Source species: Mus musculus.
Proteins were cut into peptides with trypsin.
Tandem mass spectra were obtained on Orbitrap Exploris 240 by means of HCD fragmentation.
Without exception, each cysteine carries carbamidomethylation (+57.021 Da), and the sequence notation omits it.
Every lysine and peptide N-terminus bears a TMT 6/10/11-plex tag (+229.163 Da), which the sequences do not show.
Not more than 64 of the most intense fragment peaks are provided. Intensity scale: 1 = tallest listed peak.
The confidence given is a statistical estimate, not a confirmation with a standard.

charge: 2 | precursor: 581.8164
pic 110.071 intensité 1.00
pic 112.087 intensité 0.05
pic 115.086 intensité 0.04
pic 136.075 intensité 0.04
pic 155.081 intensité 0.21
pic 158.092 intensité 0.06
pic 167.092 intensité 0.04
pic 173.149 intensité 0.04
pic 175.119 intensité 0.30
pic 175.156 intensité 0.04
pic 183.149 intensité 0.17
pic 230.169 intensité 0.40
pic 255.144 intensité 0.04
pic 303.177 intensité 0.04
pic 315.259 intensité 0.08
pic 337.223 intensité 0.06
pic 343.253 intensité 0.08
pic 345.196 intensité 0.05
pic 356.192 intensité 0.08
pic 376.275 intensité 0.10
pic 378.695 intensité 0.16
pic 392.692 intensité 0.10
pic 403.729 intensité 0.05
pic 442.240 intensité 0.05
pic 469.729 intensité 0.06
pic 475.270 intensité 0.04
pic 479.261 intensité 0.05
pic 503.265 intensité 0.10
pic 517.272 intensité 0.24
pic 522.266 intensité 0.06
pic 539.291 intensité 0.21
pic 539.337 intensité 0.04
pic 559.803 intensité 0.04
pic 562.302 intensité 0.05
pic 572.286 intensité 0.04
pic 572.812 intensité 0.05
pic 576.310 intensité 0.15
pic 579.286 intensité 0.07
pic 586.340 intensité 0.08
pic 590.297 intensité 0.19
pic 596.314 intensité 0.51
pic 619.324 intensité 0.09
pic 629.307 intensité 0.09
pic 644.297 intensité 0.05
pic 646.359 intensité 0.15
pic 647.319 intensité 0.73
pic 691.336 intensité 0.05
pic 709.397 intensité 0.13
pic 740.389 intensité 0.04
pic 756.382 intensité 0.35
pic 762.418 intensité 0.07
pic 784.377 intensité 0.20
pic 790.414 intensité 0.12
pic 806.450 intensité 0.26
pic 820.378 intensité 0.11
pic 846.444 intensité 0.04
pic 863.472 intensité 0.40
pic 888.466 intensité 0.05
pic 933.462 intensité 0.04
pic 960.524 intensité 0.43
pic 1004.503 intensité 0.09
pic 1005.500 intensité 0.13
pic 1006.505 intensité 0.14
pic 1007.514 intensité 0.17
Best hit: LSTDGSPTR (confidence 0.90)
Mods: only the fixed ones
Chemical formula: C45[13C]4H84N13[15N]O18
Precursor mass error: -0.9 ppm
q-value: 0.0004
Protein's organism: Mus musculus
Measured neutral mass: 1161.618 Da
Assigned peaks:
| m/z | ion |
|---|---|
| 175.119 | y1 |
| 517.272 | y5 |
| 820.378 | y8 |
| 343.253 | b1 |
| 646.359 | b4 |
| 790.414 | b6 |
| 158.092 | y1-17 |
| 356.192 | y3-17 |
| 442.240 | y4-18 |
| 315.259 | a1 |
| 762.418 | a6 |
| 572.812 | precursor-18^2+ |
| 112.087 | immonium R-17 |
| 230.169 | cleaved tag |